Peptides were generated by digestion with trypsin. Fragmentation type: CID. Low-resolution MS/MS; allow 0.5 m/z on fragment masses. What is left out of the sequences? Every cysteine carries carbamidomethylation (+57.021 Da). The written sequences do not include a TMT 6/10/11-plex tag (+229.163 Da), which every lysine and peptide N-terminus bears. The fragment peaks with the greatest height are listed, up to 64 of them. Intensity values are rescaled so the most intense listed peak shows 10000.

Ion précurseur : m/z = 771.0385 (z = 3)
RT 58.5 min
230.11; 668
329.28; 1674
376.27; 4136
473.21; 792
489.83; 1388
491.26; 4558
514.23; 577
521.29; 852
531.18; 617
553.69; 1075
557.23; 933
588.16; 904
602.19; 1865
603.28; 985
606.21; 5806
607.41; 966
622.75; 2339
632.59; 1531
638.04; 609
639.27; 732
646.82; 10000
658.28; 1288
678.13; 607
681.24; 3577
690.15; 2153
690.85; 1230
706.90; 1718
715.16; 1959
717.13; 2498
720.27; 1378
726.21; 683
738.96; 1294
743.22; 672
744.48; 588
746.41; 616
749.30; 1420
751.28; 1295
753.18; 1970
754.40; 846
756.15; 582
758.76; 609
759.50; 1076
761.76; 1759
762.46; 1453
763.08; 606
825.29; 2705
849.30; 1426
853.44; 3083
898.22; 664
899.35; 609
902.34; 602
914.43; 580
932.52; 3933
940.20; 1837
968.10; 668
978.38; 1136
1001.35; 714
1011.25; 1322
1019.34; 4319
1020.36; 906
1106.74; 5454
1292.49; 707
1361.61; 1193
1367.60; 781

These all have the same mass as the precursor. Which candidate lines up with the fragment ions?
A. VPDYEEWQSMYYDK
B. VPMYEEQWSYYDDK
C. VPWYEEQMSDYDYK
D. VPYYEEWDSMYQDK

Select B (VPMYEEQWSYYDDK). Ion matches (b and y): 3 for A, 13 for B, 5 for C and 3 for D.

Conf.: 99%
Ion assignments:
| m/z | ion |
|---|---|
| 329.28 | b1 |
| 376.27 | y1 |
| 473.21 | y2-H2O |
| 489.83 | b6++ |
| 491.26 | y2 |
| 553.69 | b7++ |
| 557.23 | b3 |
| 606.21 | y3 |
| 607.41 | y3 13C |
| 638.04 | b8-H2O++ |
| 646.82 | b8++ |
| 658.28 | y8-H2O++ |
| 681.24 | b9-H2O++ |
| 690.15 | b9++ |
| 720.27 | b4 |
| 751.28 | y4-H2O |
| 763.08 | b10-H2O++ |
| 849.30 | b5 |
| 853.44 | b11++ |
| 914.43 | y5-H2O |
| 932.52 | y5 |
| 978.38 | b6 |
| 1001.35 | y6-H2O |
| 1019.34 | y6 |
| 1020.36 | y6 13C |
| 1106.74 | b7 |
| 1292.49 | b8 |
| 1361.61 | b9-H2O |